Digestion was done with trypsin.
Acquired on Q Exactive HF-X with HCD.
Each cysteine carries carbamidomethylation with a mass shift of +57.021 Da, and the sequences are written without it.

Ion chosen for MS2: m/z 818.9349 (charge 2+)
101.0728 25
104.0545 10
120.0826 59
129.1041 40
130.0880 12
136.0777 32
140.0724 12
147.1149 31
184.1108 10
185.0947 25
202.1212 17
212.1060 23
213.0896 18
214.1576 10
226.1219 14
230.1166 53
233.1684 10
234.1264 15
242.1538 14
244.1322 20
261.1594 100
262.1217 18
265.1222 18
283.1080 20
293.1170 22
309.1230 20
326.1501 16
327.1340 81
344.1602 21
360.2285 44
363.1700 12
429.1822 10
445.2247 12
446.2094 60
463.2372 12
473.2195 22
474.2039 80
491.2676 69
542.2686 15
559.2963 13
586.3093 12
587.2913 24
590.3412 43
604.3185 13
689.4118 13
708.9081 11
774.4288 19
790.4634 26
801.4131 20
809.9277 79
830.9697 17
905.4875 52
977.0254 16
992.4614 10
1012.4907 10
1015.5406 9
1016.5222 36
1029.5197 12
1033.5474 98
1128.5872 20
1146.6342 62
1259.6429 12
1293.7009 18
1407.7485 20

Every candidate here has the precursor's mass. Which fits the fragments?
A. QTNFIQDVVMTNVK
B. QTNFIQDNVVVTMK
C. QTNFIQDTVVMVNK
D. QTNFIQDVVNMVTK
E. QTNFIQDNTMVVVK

QTNFIQDTVVMVNK, choice C.

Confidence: high
Assignments:
mz,ion
261.1594,y2
1033.5474,y9
327.1340,b3-NH3
474.2039,b4-NH3
809.9277,prec-H2O^2+
491.2676,y4
1146.6342,y10
120.0826,imm F
230.1166,b2
905.4875,y8
360.2285,y3
590.3412,y5
129.1041,y1-H2O
1016.5222,y9-NH3
147.1149,y1
790.4634,y7
101.0728,a1
587.2913,b5-NH3
212.1060,b2-H2O
473.2195,b4-H2O
344.1602,b3
244.1322,y2-NH3
1407.7485,y12
1128.5872,b10-H2O
262.1217,internal NF
1293.7009,y11
213.0896,b2-NH3
202.1212,a2
326.1501,b3-H2O
234.1264,internal NF-CO
242.1538,internal IQ
689.4118,y6
604.3185,b5
1029.5197,b9-H2O
586.3093,b5-H2O
130.0880,y1-NH3
363.1700,internal TNF
104.0545,imm M
214.1576,internal IQ-CO
1015.5406,y9-H2O